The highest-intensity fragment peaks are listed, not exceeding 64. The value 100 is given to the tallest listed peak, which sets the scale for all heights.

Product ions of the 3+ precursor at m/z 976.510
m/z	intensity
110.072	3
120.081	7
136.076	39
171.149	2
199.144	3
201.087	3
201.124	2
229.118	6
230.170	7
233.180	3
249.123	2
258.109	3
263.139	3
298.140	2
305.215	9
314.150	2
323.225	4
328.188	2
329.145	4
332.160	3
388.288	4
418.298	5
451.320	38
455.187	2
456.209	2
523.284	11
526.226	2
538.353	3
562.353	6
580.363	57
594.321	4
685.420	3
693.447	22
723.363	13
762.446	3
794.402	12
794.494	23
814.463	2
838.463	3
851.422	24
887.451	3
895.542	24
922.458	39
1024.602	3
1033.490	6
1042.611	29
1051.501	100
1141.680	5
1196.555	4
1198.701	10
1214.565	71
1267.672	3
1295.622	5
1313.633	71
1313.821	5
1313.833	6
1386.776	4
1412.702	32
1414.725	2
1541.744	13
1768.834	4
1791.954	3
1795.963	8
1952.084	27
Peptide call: [TMTpro]-W[Dioxidation]AEAGAEYVVESTGVFTTIEK[TMTpro] - 0.90
Elemental formula: C120[13C]14H205N25[15N]4O43; Monoisotopic mass: 2926.5097 Da; Matched intensity: 86%; Source protein: Glyceraldehyde-3-phosphate dehydrogenase (GAPDH, A0A9F2QX93); Protein's organism: Python bivittatus
Fragment assignments: 451.320 = y1; 580.363 = y2; 693.447 = y3; 794.494 = y4; 895.542 = y5; 1042.611 = y6; 1141.680 = y7; 1198.701 = y8; 1386.776 = y10; 523.284 = b1; 594.321 = b2; 723.363 = b3; 794.402 = b4; 851.422 = b5; 922.458 = b6; 1051.501 = b7; 1214.565 = b8; 1313.633 = b9; 1412.702 = b10; 1541.744 = b11; 562.353 = y2-H2O; 1024.602 = y6-H2O; 1033.490 = b7-H2O; 1196.555 = b8-H2O; 1295.622 = b9-H2O; 1768.834 = b14-H2O; 171.149 = internal-VV-CO; 199.144 = internal-VV; 201.087 = internal-AE; 201.124 = internal-VE-CO; 229.118 = internal-VE; 249.123 = internal-FT; 258.109 = internal-EAG; 263.139 = internal-YV; 328.188 = internal-VVE; 329.145 = internal-AEAG; 120.081 = Imm-F; 136.076 = Imm-Y; 305.215 = tag ion

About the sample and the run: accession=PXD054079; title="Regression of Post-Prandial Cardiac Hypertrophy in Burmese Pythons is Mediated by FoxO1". The sample comes from Python bivittatus. Recorded for this sample: material: heart ventricle tissue; mixed: pooled feeding timepoints (TMT multiplex). Digest: trypsin. Acquired on Q Exactive HF-X. These are deconvoluted peaks, so an ion of higher charge, the precursor included, can appear at its 1+ m/z.